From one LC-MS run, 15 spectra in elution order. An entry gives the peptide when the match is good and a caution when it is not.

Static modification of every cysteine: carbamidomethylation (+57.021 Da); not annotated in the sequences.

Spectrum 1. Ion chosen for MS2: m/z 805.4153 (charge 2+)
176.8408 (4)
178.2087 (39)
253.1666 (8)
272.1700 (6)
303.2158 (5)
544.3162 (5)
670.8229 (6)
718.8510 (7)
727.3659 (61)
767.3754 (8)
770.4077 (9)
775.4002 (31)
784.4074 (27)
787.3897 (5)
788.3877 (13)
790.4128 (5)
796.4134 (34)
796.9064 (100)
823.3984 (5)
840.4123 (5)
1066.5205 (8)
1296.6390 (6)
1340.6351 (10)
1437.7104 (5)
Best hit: IRHHPEHMSGRPR
Match confidence: 90%
Not ruled out: none
Annotated peaks: 253.1666 (b(2)-17), 272.1700 (y(2)), 544.3162 (b(4)), 670.8229 (y(11)(2+)), 770.4077 (b(6)), 796.4134 (prec-18(2+)), 796.9064 (prec-17(2+)), 823.3984 (y(7)-17), 840.4123 (y(7)), 1066.5205 (y(9)), 1340.6351 (y(11))

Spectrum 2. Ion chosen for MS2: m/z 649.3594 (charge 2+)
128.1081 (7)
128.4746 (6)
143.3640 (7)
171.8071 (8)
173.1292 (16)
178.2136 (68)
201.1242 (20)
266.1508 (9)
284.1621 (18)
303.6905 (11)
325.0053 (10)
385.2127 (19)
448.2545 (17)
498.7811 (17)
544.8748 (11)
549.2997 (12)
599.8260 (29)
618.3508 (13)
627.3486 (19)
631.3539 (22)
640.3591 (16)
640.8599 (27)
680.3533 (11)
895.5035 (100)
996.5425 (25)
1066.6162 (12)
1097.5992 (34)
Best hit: VTTTPKNGPGPTK
Match confidence: 90%
Not ruled out: none
Annotated peaks: 173.1292 (a(2)), 201.1242 (b(2)), 284.1621 (b(3)-18), 385.2127 (b(4)-18), 448.2545 (y(9)(2+)), 498.7811 (y(10)(2+)), 549.2997 (y(11)(2+)), 599.8260 (y(12)(2+)), 640.3591 (prec-18(2+)), 895.5035 (y(9)), 996.5425 (y(10)), 1097.5992 (y(11))

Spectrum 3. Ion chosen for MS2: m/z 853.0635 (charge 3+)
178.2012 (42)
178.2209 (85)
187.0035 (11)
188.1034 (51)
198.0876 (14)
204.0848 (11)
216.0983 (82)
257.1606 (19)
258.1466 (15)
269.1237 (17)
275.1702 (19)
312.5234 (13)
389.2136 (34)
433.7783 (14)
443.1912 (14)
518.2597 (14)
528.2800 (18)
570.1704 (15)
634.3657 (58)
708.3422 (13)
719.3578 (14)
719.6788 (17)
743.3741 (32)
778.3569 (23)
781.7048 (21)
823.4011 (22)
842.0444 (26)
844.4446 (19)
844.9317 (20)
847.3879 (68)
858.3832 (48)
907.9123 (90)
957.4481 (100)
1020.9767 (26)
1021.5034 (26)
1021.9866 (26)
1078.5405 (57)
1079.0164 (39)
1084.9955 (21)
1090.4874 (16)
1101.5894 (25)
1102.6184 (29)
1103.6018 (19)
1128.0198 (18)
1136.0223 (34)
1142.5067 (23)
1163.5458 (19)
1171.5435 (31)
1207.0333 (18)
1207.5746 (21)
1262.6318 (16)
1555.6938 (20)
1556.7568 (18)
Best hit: NTADNKVVCSCTEGYRLAENQK
Match confidence: 90%
Not ruled out: none
Annotated peaks: 188.1034 (a(2)), 198.0876 (b(2)-18), 216.0983 (b(2)), 257.1606 (y(2)-18), 258.1466 (y(2)-17), 269.1237 (b(3)-18), 275.1702 (y(2)), 389.2136 (y(3)), 443.1912 (int(AENQ)), 518.2597 (y(4)), 743.3741 (b(7)), 778.3569 (y(13)(2+)), 847.3879 (prec-17(3+)), 858.3832 (y(14)(2+)), 907.9123 (y(15)(2+)), 957.4481 (y(16)(2+)), 1021.5034 (y(17)(2+)), 1084.9955 (b(19)(2+)), 1136.0223 (y(19)(2+)), 1171.5435 (y(20)(2+)), 1555.6938 (y(13))

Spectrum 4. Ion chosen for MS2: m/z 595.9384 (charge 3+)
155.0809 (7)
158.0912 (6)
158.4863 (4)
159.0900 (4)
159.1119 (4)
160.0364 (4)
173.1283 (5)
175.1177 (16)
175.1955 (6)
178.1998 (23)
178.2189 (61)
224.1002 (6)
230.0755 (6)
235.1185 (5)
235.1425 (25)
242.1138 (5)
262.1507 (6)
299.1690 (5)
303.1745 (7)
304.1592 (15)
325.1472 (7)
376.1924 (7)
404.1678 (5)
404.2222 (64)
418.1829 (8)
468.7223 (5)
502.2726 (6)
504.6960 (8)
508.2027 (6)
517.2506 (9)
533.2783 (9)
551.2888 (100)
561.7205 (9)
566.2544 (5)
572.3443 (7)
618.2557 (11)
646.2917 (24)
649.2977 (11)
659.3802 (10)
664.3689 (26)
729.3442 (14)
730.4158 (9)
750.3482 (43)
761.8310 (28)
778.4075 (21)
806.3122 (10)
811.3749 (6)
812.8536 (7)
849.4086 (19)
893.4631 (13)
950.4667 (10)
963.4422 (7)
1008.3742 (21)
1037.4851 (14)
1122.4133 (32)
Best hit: TCRVECSDNLFTQR
Match confidence: 99%
Not ruled out: none
Annotated peaks: 158.0912 (y(1)-17), 175.1177 (y(1)), 230.0755 (int(DN)), 303.1745 (y(2)), 404.2222 (y(3)), 418.1829 (b(3)), 504.6960 (b(8)(2+)), 517.2506 (b(4)), 533.2783 (y(4)-18), 551.2888 (y(4)), 561.7205 (b(9)(2+)), 618.2557 (b(10)(2+)), 646.2917 (b(5)), 664.3689 (y(5)), 778.4075 (y(6)), 806.3122 (b(6)), 963.4422 (y(8)-17), 1008.3742 (b(8)), 1122.4133 (b(9))

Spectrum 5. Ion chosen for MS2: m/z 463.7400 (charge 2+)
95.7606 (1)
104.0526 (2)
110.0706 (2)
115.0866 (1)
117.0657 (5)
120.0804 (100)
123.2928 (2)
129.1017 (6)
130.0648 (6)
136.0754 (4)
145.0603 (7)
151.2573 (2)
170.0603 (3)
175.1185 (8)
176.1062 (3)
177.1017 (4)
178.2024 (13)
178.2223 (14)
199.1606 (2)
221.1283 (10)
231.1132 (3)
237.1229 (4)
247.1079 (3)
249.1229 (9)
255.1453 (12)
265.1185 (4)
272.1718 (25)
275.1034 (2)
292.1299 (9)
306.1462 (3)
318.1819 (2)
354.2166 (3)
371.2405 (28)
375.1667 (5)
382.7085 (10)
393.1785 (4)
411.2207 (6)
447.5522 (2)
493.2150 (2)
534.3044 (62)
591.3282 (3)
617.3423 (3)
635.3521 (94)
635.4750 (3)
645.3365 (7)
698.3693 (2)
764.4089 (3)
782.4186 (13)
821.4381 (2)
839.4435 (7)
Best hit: SGFTYVPR
Match confidence: 99%
Not ruled out: none
Annotated peaks: 117.0657 (a(2)), 120.0804 (immonium F), 136.0754 (immonium Y), 145.0603 (b(2)), 175.1185 (y(1)), 221.1283 (int(FT-28)), 231.1132 (int(FT-18)), 237.1229 (int(TY-28)), 247.1079 (int(TY-18)), 249.1229 (int(FT)), 255.1453 (y(2)-17), 265.1185 (int(TY)), 272.1718 (y(2)), 292.1299 (b(3)), 306.1462 (int(GFT)), 318.1819 (y(5)(2+)), 354.2166 (y(3)-17), 371.2405 (y(3)), 375.1667 (b(4)-18), 382.7085 (y(6)-18(2+)), 393.1785 (b(4)), 411.2207 (y(7)-18(2+)), 534.3044 (y(4)), 617.3423 (y(5)-18), 635.3521 (y(5)), 764.4089 (y(6)-18), 782.4186 (y(6)), 821.4381 (y(7)-18), 839.4435 (y(7))

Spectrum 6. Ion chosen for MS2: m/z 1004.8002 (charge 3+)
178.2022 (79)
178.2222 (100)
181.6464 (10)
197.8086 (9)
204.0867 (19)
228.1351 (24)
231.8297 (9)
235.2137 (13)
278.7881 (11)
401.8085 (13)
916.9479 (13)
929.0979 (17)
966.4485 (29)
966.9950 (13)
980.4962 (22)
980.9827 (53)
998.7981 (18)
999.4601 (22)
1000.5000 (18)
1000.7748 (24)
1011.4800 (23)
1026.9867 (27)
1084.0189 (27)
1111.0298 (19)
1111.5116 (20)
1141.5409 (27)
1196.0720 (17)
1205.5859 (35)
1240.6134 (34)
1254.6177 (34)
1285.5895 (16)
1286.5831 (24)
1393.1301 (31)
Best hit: VQNTCKDNPCGRGQCLITQSPPYYR
Match confidence: 90%
Not ruled out: none
Annotated peaks: 228.1351 (b(2)), 929.0979 (y(23)(3+)), 998.7981 (prec-18(3+)), 1011.4800 (y(8)), 1026.9867 (y(17)(2+)), 1084.0189 (y(18)(2+)), 1141.5409 (y(19)(2+)), 1205.5859 (y(20)(2+)), 1285.5895 (y(21)(2+)), 1393.1301 (y(23)(2+))

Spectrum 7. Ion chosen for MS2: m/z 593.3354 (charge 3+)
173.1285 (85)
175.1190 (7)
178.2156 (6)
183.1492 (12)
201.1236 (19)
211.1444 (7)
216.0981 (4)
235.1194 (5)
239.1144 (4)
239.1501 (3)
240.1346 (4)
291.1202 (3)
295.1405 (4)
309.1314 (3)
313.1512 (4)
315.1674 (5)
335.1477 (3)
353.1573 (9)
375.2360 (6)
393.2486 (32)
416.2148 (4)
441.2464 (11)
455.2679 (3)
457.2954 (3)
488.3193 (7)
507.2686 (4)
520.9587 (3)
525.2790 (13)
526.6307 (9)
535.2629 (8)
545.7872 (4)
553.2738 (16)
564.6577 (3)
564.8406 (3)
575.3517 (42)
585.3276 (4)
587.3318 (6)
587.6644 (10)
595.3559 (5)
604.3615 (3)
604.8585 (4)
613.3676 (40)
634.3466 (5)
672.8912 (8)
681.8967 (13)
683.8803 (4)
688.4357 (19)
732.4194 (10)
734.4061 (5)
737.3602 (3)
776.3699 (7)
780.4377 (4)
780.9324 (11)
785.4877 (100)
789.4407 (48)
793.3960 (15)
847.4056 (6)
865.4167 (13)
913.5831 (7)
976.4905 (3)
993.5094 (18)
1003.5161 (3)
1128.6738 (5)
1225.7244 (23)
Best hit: unidentified

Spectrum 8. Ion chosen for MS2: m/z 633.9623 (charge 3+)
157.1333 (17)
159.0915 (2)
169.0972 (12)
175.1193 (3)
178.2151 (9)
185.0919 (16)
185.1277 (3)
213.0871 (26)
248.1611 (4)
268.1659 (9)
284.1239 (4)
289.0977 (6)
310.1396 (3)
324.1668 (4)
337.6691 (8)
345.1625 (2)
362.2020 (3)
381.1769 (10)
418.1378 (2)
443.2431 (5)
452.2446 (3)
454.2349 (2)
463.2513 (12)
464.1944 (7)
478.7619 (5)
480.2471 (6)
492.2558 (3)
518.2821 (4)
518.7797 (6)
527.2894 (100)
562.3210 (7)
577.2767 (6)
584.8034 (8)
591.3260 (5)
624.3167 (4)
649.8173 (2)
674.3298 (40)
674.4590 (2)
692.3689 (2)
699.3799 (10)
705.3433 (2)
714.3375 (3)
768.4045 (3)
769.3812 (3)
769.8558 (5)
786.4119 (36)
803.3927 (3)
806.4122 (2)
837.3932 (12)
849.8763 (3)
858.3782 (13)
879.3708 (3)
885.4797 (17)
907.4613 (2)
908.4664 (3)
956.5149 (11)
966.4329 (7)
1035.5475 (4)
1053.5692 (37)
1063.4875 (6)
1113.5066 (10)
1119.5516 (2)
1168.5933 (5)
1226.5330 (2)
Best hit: AICQEGKFEYPICER
Match confidence: 99%
Not ruled out: none
Annotated peaks: 157.1333 (a(2)), 175.1193 (y(1)), 185.1277 (b(2)), 337.6691 (y(5)(2+)), 345.1625 (b(3)), 418.1378 (int(CQE)), 464.1944 (y(3)), 577.2767 (y(4)), 649.8173 (y(10)(2+)), 674.3298 (y(5)), 714.3375 (y(11)(2+)), 769.8558 (y(12)-17(2+)), 837.3932 (y(6)), 849.8763 (y(13)-17(2+)), 858.3782 (y(13)(2+)), 966.4329 (y(7)), 1063.4875 (b(9)), 1113.5066 (y(8)), 1226.5330 (b(10))

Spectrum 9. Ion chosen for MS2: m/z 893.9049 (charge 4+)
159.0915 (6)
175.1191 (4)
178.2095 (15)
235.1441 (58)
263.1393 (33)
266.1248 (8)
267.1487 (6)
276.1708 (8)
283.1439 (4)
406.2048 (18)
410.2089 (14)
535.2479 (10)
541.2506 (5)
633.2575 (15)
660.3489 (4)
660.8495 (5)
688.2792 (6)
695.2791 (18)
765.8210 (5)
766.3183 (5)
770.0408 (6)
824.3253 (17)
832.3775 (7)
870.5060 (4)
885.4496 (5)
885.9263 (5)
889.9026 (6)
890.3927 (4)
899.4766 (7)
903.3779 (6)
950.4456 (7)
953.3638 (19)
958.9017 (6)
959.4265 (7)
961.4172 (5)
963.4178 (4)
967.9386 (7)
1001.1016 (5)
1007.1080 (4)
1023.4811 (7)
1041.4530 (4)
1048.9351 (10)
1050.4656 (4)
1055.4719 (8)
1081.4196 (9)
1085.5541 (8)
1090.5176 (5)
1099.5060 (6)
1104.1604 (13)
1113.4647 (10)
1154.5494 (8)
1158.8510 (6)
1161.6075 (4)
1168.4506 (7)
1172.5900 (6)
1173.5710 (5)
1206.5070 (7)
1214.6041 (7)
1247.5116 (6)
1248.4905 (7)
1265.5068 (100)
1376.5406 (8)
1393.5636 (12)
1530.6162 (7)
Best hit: VYFFKGKQYWEYQFQHQPSQEECEGSSR
Match confidence: 99%
Not ruled out: none
Annotated peaks: 159.0915 (immonium W), 175.1191 (y(1)), 235.1441 (a(2)), 263.1393 (b(2)), 266.1248 (int(QH)), 276.1708 (int(FK)), 406.2048 (y(4)), 410.2089 (b(3)), 535.2479 (y(5)), 541.2506 (int(QFQH)), 633.2575 (y(11)(2+)), 688.2792 (y(12)-18(2+)), 695.2791 (y(6)), 765.8210 (y(13)(2+)), 766.3183 (y(13)(2+) isotope), 770.0408 (b(17)(3+)), 824.3253 (y(7)), 903.3779 (y(15)(2+)), 953.3638 (y(8)), 958.9017 (y(16)-17(2+)), 963.4178 (y(23)(3+)), 1048.9351 (y(17)(2+)), 1081.4196 (y(9)), 1090.5176 (b(16)(2+)), 1104.1604 (y(26)(3+)), 1113.4647 (y(18)(2+)), 1154.5494 (b(17)(2+)), 1161.6075 (b(9)), 1168.4506 (y(10)), 1206.5070 (y(19)(2+)), 1247.5116 (y(11)-18), 1248.4905 (y(11)-17), 1265.5068 (y(11)), 1376.5406 (y(12)-17), 1393.5636 (y(12)), 1530.6162 (y(13))

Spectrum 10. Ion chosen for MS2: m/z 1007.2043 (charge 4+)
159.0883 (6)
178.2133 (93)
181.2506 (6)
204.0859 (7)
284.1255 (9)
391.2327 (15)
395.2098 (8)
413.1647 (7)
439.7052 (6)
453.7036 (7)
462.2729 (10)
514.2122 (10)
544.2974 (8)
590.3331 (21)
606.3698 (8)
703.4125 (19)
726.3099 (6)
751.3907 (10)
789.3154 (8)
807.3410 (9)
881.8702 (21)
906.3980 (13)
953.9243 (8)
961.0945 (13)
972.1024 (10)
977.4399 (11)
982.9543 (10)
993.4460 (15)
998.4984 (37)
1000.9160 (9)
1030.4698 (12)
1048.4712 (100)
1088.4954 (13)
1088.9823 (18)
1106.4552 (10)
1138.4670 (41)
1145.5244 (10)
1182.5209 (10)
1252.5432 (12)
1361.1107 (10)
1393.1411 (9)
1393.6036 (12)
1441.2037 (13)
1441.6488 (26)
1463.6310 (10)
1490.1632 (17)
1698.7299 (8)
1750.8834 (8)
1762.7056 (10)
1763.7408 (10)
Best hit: KCSGTEGSVAAPPPVAQLPDAETPSEEDCM(ox)FGNGKGYR
Match confidence: 60%
Not ruled out: none
Annotated peaks: 284.1255 (int(PDA)), 391.2327 (int(PPPV)), 395.2098 (y(3)), 413.1647 (int(PDAE)), 453.7036 (b(9)(2+)), 462.2729 (int(PPPVA)), 514.2122 (int(PDAET)), 590.3331 (int(PPPVAQ)), 751.3907 (y(7)), 789.3154 (b(8)-18), 807.3410 (b(8)), 881.8702 (y(15)(2+)), 906.3980 (b(9)), 961.0945 (y(26)(3+)), 977.4399 (b(10)), 993.4460 (y(27)(3+)), 1030.4698 (b(11)-18), 1048.4712 (b(11)), 1138.4670 (y(20)(2+)), 1145.5244 (b(12)), 1698.7299 (y(15)-64), 1750.8834 (b(18)), 1762.7056 (y(15))

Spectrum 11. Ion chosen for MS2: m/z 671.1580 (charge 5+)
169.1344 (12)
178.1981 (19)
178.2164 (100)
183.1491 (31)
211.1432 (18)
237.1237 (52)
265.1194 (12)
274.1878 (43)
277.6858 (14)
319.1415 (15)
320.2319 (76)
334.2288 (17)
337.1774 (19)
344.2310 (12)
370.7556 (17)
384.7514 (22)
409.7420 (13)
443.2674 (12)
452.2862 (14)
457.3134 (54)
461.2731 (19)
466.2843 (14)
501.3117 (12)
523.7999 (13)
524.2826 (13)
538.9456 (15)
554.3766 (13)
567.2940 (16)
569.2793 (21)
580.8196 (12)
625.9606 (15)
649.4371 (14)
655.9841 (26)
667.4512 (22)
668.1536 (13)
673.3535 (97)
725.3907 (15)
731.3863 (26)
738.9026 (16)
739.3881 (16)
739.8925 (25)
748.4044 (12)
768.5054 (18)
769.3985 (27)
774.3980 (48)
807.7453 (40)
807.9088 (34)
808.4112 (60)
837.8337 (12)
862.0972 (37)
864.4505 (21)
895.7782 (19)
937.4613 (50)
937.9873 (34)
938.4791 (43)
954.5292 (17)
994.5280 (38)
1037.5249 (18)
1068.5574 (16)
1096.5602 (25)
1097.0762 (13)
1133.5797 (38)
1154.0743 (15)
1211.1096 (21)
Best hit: SKKIPITYDNGFLFIHTDKPVYTPDQSVK
Match confidence: 99%
Not ruled out: none
Annotated peaks: 183.1491 (int(IP-28)), 211.1432 (int(IP)), 237.1237 (int(TY-28)), 265.1194 (int(TY)), 277.6858 (b(5)(2+)), 319.1415 (int(NGF)), 334.2288 (b(6)(2+)), 337.1774 (y(6)(2+)), 344.2310 (b(3)), 384.7514 (b(7)(2+)), 443.2674 (y(4)-18), 457.3134 (b(4)), 461.2731 (y(4)), 466.2843 (b(8)(2+)), 523.7999 (b(9)(2+)), 538.9456 (y(14)(3+)), 567.2940 (y(10)(2+)), 580.8196 (b(10)(2+)), 649.4371 (b(6)-18), 667.4512 (b(6)), 673.3535 (y(6)), 731.3863 (y(19)(3+)), 739.3881 (y(13)(2+)), 739.8925 (y(13)(2+) isotope), 768.5054 (b(7)), 769.3985 (y(20)(3+)), 774.3980 (y(7)), 807.7453 (y(21)(3+)), 807.9088 (y(14)(2+)), 808.4112 (y(14)(2+) isotope), 862.0972 (y(22)(3+)), 864.4505 (y(15)(2+)), 895.7782 (y(23)(3+)), 937.4613 (y(8)), 937.9873 (y(16)(2+)), 994.5280 (y(17)(2+)), 1037.5249 (b(18)-17(2+)), 1096.5602 (y(19)(2+)), 1133.5797 (y(10)), 1211.1096 (y(21)(2+))

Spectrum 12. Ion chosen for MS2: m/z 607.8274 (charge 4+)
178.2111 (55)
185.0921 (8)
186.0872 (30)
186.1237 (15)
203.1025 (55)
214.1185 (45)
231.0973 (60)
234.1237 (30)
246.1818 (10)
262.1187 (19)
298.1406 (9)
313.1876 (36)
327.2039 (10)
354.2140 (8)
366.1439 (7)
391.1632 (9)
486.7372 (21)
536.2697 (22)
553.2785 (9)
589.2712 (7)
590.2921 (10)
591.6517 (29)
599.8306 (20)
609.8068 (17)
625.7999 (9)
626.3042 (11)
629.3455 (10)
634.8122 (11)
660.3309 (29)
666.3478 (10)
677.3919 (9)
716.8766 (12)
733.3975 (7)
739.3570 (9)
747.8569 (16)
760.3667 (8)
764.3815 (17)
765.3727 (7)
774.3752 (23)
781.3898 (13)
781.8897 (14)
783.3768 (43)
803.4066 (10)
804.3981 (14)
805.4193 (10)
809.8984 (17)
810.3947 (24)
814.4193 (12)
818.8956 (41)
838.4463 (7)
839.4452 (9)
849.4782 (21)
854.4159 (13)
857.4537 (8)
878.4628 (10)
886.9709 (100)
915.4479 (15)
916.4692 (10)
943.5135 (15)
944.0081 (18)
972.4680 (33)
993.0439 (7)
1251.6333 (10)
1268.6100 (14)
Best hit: TEVNVLPGAKVQFELHYQEVK
Match confidence: 90%
Not ruled out: none
Annotated peaks: 203.1025 (a(2)), 231.0973 (b(2)), 246.1818 (y(2)), 313.1876 (int(VNV)), 327.2039 (int(NVL)), 354.2140 (int(PGAK)), 591.6517 (y(15)(3+)), 629.3455 (y(16)(3+)), 666.3478 (y(5)), 803.4066 (y(6)), 838.4463 (y(14)(2+)), 878.4628 (y(15)-17(2+)), 886.9709 (y(15)(2+)), 943.5135 (y(16)(2+)), 944.0081 (y(16)(2+) isotope), 993.0439 (y(17)(2+))

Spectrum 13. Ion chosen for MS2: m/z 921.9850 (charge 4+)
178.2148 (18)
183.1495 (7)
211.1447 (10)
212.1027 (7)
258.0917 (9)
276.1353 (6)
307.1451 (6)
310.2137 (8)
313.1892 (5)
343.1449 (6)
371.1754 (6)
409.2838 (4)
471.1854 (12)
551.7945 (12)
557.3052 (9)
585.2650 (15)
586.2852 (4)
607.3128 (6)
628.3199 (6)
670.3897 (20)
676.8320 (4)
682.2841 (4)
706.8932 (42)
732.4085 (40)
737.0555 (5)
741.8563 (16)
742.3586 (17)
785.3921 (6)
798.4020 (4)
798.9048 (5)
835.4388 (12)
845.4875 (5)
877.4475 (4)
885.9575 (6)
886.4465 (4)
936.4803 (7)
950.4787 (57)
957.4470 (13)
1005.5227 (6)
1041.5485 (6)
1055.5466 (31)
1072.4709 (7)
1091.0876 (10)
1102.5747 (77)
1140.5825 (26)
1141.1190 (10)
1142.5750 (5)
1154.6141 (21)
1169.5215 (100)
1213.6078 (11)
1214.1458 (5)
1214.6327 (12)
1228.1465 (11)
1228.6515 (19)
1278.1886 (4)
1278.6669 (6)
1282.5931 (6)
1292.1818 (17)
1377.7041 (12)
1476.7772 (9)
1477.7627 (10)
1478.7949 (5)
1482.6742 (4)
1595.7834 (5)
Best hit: VRSVLRPSQFGGQPCTEPLVVFQPCIPSKLCK
Match confidence: 90%
Not ruled out: none
Annotated peaks: 183.1495 (int(PL-28)), 211.1447 (int(PL)), 258.0917 (int(PC)), 276.1353 (int(QF)), 307.1451 (y(2)), 310.2137 (int(PLV)), 313.1892 (int(PSK)), 371.1754 (int(PCI)), 409.2838 (int(PLVV)), 551.7945 (y(9)(2+)), 607.3128 (y(10)-17(2+)), 706.8932 (b(13)(2+)), 732.4085 (y(6)), 737.0555 (b(20)(3+)), 835.4388 (b(15)(2+)), 845.4875 (y(7)), 877.4475 (b(16)-17(2+)), 885.9575 (b(16)(2+)), 950.4787 (b(17)(2+)), 1005.5227 (y(8)), 1055.5466 (b(19)(2+)), 1102.5747 (y(9)), 1154.6141 (b(21)(2+)), 1213.6078 (y(10)-17), 1228.1465 (b(22)(2+)), 1228.6515 (b(22)(2+) isotope), 1292.1818 (b(23)(2+)), 1377.7041 (y(11)), 1476.7772 (y(12))

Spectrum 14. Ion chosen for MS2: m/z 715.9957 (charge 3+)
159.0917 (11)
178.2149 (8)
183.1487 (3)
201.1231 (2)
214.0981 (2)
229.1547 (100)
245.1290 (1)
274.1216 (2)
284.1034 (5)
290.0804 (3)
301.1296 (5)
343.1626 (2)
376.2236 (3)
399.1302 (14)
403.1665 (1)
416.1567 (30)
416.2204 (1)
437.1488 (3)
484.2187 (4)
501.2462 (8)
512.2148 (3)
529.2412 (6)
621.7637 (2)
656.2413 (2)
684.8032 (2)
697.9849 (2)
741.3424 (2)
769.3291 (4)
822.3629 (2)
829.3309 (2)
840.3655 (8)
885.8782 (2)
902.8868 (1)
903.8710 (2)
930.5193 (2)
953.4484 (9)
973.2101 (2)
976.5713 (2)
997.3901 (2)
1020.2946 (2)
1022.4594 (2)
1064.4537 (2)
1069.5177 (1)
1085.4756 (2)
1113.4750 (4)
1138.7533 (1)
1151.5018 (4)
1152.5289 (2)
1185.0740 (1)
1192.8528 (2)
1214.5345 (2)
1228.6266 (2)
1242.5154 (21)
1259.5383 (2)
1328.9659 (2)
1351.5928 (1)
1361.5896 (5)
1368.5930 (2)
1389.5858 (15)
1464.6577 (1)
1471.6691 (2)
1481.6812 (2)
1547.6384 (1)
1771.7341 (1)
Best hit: WNDIPCSSSHLALCEFPI
Match confidence: 90%
Not ruled out: none
Annotated peaks: 159.0917 (immonium W), 229.1547 (y(2)), 245.1290 (int(FP)), 274.1216 (int(LC)), 284.1034 (b(2)-17), 290.0804 (int(CE)), 301.1296 (b(2)), 343.1626 (int(NDI)), 376.2236 (y(3)), 399.1302 (b(3)-17), 403.1665 (int(LCE)), 416.1567 (b(3)), 437.1488 (int(CEF)), 501.2462 (a(4)), 512.2148 (b(4)-17), 529.2412 (b(4)), 656.2413 (int(PCSSSH)), 684.8032 (b(12)(2+)), 741.3424 (b(13)(2+)), 885.8782 (b(15)(2+)), 1368.5930 (b(12)), 1464.6577 (b(13)-17), 1481.6812 (b(13))

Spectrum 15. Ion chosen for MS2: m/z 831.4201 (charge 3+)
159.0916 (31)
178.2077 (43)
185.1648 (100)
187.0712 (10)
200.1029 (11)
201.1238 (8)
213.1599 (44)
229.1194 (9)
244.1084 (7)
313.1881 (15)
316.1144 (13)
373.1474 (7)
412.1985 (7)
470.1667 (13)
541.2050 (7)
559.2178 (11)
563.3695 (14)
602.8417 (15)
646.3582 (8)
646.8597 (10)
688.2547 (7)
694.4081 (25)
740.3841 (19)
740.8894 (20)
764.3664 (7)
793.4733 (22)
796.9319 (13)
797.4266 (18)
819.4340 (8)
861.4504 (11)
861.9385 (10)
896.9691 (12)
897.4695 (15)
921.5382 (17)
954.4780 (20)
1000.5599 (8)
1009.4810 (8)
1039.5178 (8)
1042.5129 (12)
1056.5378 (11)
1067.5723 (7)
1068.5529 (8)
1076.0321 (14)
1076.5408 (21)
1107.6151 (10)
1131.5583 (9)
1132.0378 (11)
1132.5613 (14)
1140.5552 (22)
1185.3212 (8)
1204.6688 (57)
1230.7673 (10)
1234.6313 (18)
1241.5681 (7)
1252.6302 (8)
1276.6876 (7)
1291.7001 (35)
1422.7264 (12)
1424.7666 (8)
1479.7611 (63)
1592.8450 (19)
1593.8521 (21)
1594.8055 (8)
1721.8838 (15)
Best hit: IVEGWDAEIGMSPWQVMLFRK
Match confidence: 99%
Not ruled out: none
Annotated peaks: 159.0916 (immonium W), 185.1648 (a(2)), 187.0712 (int(EG)), 201.1238 (int(VE-28)), 213.1599 (b(2)), 229.1194 (int(VE)), 244.1084 (int(GW)), 316.1144 (int(DAE)), 412.1985 (int(PWQ)), 563.3695 (y(4)), 602.8417 (y(9)(2+)), 646.3582 (y(10)(2+)), 646.8597 (y(10)(2+) isotope), 694.4081 (y(5)), 740.3841 (y(12)(2+)), 740.8894 (y(12)(2+) isotope), 793.4733 (y(6)), 796.9319 (y(13)(2+)), 797.4266 (y(13)(2+) isotope), 861.4504 (y(14)(2+)), 896.9691 (y(15)(2+)), 897.4695 (y(15)(2+) isotope), 921.5382 (y(7)), 954.4780 (y(16)(2+)), 1076.0321 (y(18)(2+)), 1076.5408 (y(18)(2+) isotope), 1107.6151 (y(8)), 1131.5583 (y(19)-18(2+)), 1132.0378 (y(19)-17(2+)), 1140.5552 (y(19)(2+)), 1204.6688 (y(9)), 1291.7001 (y(10)), 1422.7264 (y(11)), 1479.7611 (y(12)), 1592.8450 (y(13)), 1593.8521 (y(13) isotope), 1721.8838 (y(14))

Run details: Source organism: Macaca mulatta. Recorded for this sample: material: depleted plasma; health: cortical injury of primary motor cortex; time: 14 days after injury (before second infusion). The digestion used trypsin. Instrument: Orbitrap Fusion Lumos; fragmentation: HCD.